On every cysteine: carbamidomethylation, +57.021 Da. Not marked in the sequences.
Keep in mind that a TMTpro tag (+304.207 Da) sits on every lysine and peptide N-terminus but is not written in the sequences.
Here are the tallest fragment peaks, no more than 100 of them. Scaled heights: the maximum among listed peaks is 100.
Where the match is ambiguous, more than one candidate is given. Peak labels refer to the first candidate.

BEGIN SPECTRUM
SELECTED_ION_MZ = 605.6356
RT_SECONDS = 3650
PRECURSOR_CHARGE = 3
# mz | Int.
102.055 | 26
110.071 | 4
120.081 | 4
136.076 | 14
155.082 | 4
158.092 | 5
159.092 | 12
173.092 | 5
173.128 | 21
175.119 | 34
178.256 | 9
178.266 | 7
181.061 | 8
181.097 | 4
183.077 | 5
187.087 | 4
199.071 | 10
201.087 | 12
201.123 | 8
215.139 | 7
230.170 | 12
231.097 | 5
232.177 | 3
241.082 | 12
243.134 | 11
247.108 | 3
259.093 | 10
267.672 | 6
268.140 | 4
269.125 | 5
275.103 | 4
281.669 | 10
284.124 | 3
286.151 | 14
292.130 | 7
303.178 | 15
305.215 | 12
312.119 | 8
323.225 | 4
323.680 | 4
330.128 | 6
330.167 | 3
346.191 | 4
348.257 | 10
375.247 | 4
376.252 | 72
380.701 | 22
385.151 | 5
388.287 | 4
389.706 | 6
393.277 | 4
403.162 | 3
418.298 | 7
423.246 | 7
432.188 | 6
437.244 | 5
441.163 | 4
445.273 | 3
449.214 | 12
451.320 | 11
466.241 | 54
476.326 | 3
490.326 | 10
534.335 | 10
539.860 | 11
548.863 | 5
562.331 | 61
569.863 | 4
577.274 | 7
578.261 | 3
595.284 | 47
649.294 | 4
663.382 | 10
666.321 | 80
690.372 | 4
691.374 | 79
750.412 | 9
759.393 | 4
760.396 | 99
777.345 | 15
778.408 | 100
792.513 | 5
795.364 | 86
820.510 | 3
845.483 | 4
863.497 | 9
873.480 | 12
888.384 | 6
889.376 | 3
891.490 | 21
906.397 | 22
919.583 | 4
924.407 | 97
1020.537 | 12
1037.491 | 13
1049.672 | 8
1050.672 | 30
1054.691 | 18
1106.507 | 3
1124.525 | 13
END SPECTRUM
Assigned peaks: y1 +R at 175.119 | y2 +Q at 303.178 | y3 +Y at 466.241 | y4 +E at 595.284 | y5 +A at 666.321 | y6 +E at 795.364 | y7 +E at 924.407 | y8 +L at 1037.491 | y9 +S at 1124.525 | b1 +A at 376.252 | b2 +W at 562.331 | b3 +E at 691.374 | b4 +S at 778.408 | b5 +L at 891.490 | b6 +E at 1020.537 | y1-NH3 at 158.092 | y2-NH3 at 286.151 | y3-NH3 at 449.214 | y4-H2O at 577.274 | y4-NH3 at 578.261 | y5-NH3 at 649.294 | y7-H2O at 906.397 | y9-H2O at 1106.507 | b4-H2O at 760.396 | b5-H2O at 873.480 | a1 at 348.257 | a2 at 534.335 | a3 at 663.382 | a4 at 750.412 | a5 at 863.497 | internal EA-CO at 173.092 | internal SL-CO at 173.128 | internal EA-H2O at 183.077 | internal EA at 201.087 | internal SL at 201.123 | internal LE-CO at 215.139 | internal EE-CO at 231.097 | internal EE-H2O at 241.082 | internal LE at 243.134 | internal EE at 259.093 | internal YQ at 292.130 | internal EEA-H2O at 312.119 | internal EEA at 330.128 | internal ESL at 330.167 | internal WES-H2O at 385.151 | internal WES at 403.162 | E immonium at 102.055 | Y immonium at 136.076 | W immonium at 159.092 | intact tag at 305.215
Putative IDs:
#1 AWESLEEAEYQR - 99%
Elemental formula: C74[13C]7H120N18[15N]2O27
Error: +2.3 ppm
Bonds covered: 11 of 11
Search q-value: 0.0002
From protein: Spectrin beta chain, erythrocytic (Sptb, P15508)
Precursor neutral mass: 1813.885 Da
Stretches of unproven order: none

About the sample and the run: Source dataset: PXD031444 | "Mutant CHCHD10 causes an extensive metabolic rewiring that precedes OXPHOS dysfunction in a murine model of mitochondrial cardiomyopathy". In terms of species, the sample is from Mus musculus. Conditions of this sample: material: heart. Cleavage enzyme: trypsin. MS/MS on Orbitrap Fusion Lumos, fragmentation by HCD.